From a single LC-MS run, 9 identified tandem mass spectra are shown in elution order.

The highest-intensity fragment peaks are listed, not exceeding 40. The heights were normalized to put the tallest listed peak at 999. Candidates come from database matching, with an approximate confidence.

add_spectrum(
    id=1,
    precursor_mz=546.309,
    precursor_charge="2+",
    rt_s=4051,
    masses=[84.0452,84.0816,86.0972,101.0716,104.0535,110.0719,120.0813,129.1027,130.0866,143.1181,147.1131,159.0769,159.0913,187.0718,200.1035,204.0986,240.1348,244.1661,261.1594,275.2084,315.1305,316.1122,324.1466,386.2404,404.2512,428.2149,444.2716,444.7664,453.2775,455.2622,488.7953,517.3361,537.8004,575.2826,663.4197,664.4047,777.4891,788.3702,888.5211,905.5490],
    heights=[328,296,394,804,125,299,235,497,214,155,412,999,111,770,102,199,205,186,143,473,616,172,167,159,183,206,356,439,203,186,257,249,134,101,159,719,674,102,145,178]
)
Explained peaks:
664.4047: y5
777.4891: y6
315.1305: b3
129.1027: y1-H2O
147.1131: y1
86.0972: Imm-L/I
84.0452: Imm-E-H2O
84.0816: Imm-K-NH3
517.3361: y4
120.0813: Imm-F
130.0866: y1-NH3
428.2149: b4
404.2512: y3
386.2404: y3-H2O
537.8004: precursor-NH3^2+
575.2826: b5
Match: AENLFLKEK
Confidence: fairly confident, 95%
Also possible: AENLFLEKK [doubtful, 5%]
Elemental formula: C50H82N12O15 | Explained intensity: 44% | Backbone bonds with an ion: 5 of 8 | Measured neutral mass: 1090.603 Da | Order not shown by the fragments: A1-N3, K7-E8

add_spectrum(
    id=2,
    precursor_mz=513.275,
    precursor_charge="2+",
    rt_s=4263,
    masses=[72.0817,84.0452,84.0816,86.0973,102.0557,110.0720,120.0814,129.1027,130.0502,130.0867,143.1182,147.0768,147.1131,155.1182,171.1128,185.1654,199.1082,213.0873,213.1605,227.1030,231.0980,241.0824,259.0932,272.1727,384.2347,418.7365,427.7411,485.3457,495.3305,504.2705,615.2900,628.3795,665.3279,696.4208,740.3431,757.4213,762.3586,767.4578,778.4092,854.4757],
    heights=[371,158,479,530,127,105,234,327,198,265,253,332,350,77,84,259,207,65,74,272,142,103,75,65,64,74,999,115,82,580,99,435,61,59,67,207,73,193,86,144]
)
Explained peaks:
504.2705: precursor-H2O^2+
84.0816: Imm-K-NH3
72.0817: Imm-V
147.1131: y1
129.1027: y1-H2O
130.0867: y1-NH3
120.0814: Imm-F
767.4578: y6
84.0452: Imm-E-H2O
231.0980: a2
102.0557: a1
241.0824: b2-H2O
615.2900: b5-H2O
259.0932: b2
762.3586: b6-H2O
384.2347: y6^2+
696.4208: y5
Match: EEAFRFVK
Confidence: fairly confident, 90%
Also possible: none in contention
Elemental formula: C48H72N12O13 | Explained intensity: 44% | Backbone bonds with an ion: 3 of 7 | Measured neutral mass: 1024.535 Da | Order not shown by the fragments: F4-V7

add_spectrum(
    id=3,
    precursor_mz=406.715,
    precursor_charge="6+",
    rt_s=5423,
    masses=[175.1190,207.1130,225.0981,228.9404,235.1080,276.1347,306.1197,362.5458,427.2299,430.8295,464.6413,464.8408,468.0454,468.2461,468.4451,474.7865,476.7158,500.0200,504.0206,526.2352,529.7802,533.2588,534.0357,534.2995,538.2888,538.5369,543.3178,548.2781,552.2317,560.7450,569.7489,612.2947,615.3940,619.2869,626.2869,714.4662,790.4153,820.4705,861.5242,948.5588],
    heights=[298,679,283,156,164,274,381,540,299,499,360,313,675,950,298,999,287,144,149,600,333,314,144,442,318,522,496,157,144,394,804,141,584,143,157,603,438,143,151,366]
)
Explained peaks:
474.7865: y8^2+
714.4662: y6
615.3940: y5
362.5458: y9^3+
543.3178: y9^2+
534.2995: y9-H2O^2+
948.5588: y8
861.5242: y7
619.2869: b12^2+
Match: VGEHNGGRDLDSLHSFVLRQAK
Confidence: fairly confident, 90%
Also possible: none in contention
Elemental formula: C104H167N35O33 | Explained intensity: 29% | Backbone bonds with an ion: 6 of 21 | Measured neutral mass: 2434.246 Da | Order not shown by the fragments: V1-S12, L18-K22

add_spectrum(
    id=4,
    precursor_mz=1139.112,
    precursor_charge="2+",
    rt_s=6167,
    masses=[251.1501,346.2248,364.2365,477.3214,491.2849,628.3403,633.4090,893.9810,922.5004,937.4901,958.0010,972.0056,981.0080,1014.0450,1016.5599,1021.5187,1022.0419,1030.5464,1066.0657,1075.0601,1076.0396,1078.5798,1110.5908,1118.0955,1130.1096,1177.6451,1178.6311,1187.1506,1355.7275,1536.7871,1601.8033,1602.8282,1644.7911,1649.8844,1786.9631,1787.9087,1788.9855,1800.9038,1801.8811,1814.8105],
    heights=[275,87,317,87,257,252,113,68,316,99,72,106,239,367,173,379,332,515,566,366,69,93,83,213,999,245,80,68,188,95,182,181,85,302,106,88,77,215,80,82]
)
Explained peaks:
1130.1096: precursor-H2O^2+
1066.0657: b21^2+
1030.5464: b20^2+
1021.5187: b20-H2O^2+
1014.0450: y20^2+
1022.0419: b20-NH3^2+
364.2365: b3
922.5004: b9
1649.8844: b16
251.1501: b2
491.2849: y5
628.3403: y6
981.0080: b19^2+
1800.9038: y18
1355.7275: y13
633.4090: b6
972.0056: b19-H2O^2+
1786.9631: b17
937.4901: b18^2+
1536.7871: b15
346.2248: b3-H2O
477.3214: b4
1644.7911: y16
893.9810: b17^2+
Match: HLIIGVSSDRGLC[Carbamidomethyl]GAIHSSVAK
Confidence: confident, 99%
Also possible: none in contention
Elemental formula: C97H165N31O30S | Explained intensity: 75% | Backbone bonds with an ion: 12 of 21 | Measured neutral mass: 2276.209 Da | Order not shown by the fragments: H1-L2, G5-V6, S7-D9, R10-A15

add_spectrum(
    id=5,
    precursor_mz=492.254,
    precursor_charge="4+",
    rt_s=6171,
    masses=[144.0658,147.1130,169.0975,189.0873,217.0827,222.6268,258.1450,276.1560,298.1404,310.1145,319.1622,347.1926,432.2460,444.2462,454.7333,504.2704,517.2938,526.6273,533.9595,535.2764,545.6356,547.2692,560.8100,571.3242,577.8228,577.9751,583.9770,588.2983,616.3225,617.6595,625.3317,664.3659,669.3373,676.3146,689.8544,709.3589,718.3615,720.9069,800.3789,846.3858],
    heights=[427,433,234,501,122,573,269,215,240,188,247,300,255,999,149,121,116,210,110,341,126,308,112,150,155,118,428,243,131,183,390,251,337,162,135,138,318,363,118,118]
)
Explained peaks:
444.2462: y4
222.6268: y4^2+
189.0873: a2
147.1130: y1
583.9770: y16^3+
625.3317: b11^2+
720.9069: y13^2+
718.3615: b13^2+
347.1926: y3
258.1450: y2-H2O
664.3659: y12^2+
588.2983: y6
298.1404: int. PAE
169.0975: int. PA
276.1560: y2
526.6273: y14^3+
310.1145: int. DGH
617.6595: y17^3+
454.7333: b8^2+
709.3589: b13-H2O^2+
689.8544: b12^2+
616.3225: b11-H2O^2+
545.6356: y15^3+
217.0827: b2
504.2704: b9^2+
846.3858: y8
560.8100: b10^2+
Match: DTDGHLIRVIEEGSPAEK
Confidence: confident, 99%
Also possible: none in contention
Elemental formula: C83H136N24O31 | Explained intensity: 72% | Backbone bonds with an ion: 16 of 17 | Measured neutral mass: 1964.987 Da | Order not shown by the fragments: I7-R8
Likely also present: VVHAFDMEDLGDK (3+), giving y3 319.1622, y4 432.2460, y5 547.2692, b6 669.3373, y6 676.3146, b7 800.3789

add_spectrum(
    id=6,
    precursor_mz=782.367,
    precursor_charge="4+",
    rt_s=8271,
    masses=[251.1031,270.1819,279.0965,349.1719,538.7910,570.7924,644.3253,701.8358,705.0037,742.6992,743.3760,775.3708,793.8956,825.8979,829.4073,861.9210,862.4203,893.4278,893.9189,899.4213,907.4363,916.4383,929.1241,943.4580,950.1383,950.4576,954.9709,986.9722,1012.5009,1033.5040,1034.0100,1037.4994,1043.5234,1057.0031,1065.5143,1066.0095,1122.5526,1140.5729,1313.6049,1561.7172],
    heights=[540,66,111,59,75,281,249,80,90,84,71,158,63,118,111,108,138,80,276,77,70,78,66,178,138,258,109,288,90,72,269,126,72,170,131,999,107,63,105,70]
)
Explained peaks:
251.1031: a2
570.7924: y9^2+
644.3253: y10^2+
775.3708: y12^2+
950.1383: y23^3+
825.8979: y13^2+
279.0965: b2
1313.6049: b11
1012.5009: b8
701.8358: y11^2+
916.4383: y22^3+
899.4213: b7
538.7910: y9-CH4SO^2+
1043.5234: y8
743.3760: y12-CH4SO^2+
907.4363: y14^2+
1140.5729: y9
793.8956: y13-CH4SO^2+
Match: DYTYSRLLGDEYTFDFPPHHHM[Oxidation]IQK
Confidence: fairly confident, 90%
Also possible: none in contention
Elemental formula: C143H200N36O42S | Explained intensity: 39% | Backbone bonds with an ion: 11 of 24 | Measured neutral mass: 3125.439 Da | Order not shown by the fragments: D1-Y2, Y4-L7, G9-E11, P18-K25

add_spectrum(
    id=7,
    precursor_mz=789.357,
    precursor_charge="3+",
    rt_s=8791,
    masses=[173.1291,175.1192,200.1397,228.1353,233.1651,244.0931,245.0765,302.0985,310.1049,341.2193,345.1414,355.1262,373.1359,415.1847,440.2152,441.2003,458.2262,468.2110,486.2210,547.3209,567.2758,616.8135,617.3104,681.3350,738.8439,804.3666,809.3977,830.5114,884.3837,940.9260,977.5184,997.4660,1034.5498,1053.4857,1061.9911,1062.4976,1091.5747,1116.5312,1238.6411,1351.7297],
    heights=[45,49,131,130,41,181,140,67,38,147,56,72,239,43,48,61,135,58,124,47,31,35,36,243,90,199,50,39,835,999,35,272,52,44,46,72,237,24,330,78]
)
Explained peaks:
940.9260: y15^2+
884.3837: y14^2+
997.4660: y16^2+
681.3350: y11^2+
373.1359: b4
804.3666: y13^2+
244.0931: b3
245.0765: int. DE
458.2262: a5
486.2210: b5
738.8439: y12^2+
1062.4976: y17^2+ M+1
355.1262: b4-H2O
302.0985: int. GDE
468.2110: b5-H2O
345.1414: a4
175.1192: y1
1061.9911: y17^2+
1053.4857: y17-NH3^2+
415.1847: int. GDEI
617.3104: y10^2+ M+1
616.8135: y10^2+
567.2758: y9^2+
1116.5312: y9-NH3
Match: AGDEIIC[Carbamidomethyl]MDEVYGGTNRYFR
Confidence: confident, 99%
Also possible: none in contention
Elemental formula: C101H152N28O34S2 | Explained intensity: 73% | Backbone bonds with an ion: 10 of 19 | Measured neutral mass: 2365.049 Da | Order not shown by the fragments: A1-D3, Y12-F19

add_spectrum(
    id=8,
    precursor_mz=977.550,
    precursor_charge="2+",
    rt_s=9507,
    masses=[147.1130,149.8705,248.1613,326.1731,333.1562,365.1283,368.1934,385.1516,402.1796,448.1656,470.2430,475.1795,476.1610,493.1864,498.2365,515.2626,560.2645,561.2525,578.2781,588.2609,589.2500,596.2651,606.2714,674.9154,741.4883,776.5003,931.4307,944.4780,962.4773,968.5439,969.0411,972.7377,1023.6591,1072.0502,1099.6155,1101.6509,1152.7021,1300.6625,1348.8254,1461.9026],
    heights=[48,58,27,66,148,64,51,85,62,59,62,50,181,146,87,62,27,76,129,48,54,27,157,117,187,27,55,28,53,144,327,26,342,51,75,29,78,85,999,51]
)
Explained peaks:
1348.8254: y13
1023.6591: y10
969.0411: precursor-NH3^2+
741.4883: y7
476.1610: b4-NH3
606.2714: b5
333.1562: b3
493.1864: b4
968.5439: precursor-H2O^2+
578.2781: a5
674.9154: y13^2+
1152.7021: y11
326.1731: int. PVE
365.1283: int. GFC[Carbamidomethyl]
470.2430: int. C[Carbamidomethyl]IPV
931.4307: b8
589.2500: b5-NH3
1461.9026: y14
475.1795: b4-H2O
147.1130: y1
588.2609: b5-H2O
248.1613: y2
Match: QGFC[Carbamidomethyl]IPVEPGKPGLLLTK
Confidence: fairly confident, 90%
Also possible: none in contention
Elemental formula: C90H148N22O24S | Explained intensity: 78% | Backbone bonds with an ion: 8 of 17 | Measured neutral mass: 1953.085 Da | Order not shown by the fragments: Q1-F3, P6-V7, P9-K11, P12-L16

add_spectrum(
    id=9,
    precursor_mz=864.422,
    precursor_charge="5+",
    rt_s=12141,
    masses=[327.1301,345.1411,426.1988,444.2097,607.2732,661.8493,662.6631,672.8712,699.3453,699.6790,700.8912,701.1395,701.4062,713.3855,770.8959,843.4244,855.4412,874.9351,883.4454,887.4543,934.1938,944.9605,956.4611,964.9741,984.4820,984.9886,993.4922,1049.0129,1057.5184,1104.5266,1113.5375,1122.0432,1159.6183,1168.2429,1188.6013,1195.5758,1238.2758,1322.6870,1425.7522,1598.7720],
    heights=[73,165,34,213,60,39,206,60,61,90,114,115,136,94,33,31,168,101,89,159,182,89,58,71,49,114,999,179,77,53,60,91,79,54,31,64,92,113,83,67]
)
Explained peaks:
993.4922: y18^2+
444.2097: b4
662.6631: y18^3+
1049.0129: y19-NH3^2+
345.1411: b3
887.4543: y16^2+
874.9351: b16-NH3^2+
1122.0432: y20^2+
944.9605: y17^2+
883.4454: b16^2+
1425.7522: b13
1057.5184: y19^2+
327.1301: b3-H2O
964.9741: b17^2+
1598.7720: y28-H2O^2+
1195.5758: y21^2+
607.2732: b5
1113.5375: y20-NH3^2+
956.4611: b17-NH3^2+
984.4820: y18-H2O^2+
426.1988: b4-H2O
Match: NTEVYPILSSALHDPQYFEQPDSFNPDHFLDANGALKK
Confidence: fairly confident, 90%
Also possible: none in contention
Elemental formula: C196H285N49O62 | Explained intensity: 64% | Backbone bonds with an ion: 11 of 37 | Measured neutral mass: 4317.074 Da | Order not shown by the fragments: N1-E3, P6-H13, D14-Q16, S23-K38

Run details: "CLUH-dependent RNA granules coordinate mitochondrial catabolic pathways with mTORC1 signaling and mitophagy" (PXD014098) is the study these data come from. The specimen is from Mus musculus. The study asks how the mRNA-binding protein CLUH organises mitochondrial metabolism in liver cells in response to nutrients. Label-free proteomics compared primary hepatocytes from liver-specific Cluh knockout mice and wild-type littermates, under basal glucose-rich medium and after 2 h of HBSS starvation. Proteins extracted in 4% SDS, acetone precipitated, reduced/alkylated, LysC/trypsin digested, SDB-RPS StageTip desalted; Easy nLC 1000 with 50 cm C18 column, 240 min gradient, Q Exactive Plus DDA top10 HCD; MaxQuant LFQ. Sample details: material: primary hepatocytes; genotype: liver-specific Cluh knockout. Cleavage enzyme: trypsin. The data were collected using HCD fragmentation.